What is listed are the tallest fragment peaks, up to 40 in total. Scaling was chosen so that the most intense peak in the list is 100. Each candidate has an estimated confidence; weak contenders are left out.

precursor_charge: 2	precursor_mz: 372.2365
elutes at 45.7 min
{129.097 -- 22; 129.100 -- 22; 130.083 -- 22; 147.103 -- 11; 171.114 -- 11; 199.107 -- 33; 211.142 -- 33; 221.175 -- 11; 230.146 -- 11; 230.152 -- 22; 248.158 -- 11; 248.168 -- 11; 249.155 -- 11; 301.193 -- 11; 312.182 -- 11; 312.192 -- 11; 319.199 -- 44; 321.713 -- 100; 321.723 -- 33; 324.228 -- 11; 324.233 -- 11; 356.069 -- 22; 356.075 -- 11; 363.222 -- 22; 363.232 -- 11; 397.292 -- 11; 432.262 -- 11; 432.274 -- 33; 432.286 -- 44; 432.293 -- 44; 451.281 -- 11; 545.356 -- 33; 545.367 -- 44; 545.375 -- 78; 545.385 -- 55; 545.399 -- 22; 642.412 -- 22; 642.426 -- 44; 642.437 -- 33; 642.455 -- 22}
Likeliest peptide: TPLLATK
Match probability: 98%
Close rivals: none close
Calculated monoisotopic mass: 742.4589 Da | Precursor error: -0.6 ppm | Matched intensity: 36% | Species: Chlamydomonas reinhardtii
Peak annotations:
- 321.713: y6^2
- 319.199: y3
- 432.286: y4
- 545.367: y5
- 199.107: b2
- 230.152: y2-18
- 642.412: y6
- 171.114: a2
- 248.158: y2
- 301.193: y3-18
- 312.192: b3
- 324.228: int PLL
- 363.232: p-18^2

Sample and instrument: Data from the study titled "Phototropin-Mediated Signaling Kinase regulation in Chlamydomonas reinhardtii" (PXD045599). The sample was sourced from Chlamydomonas reinhardtii. Proteins were proteolysed with trypsin. Instrument for these spectra: TripleTOF 5600.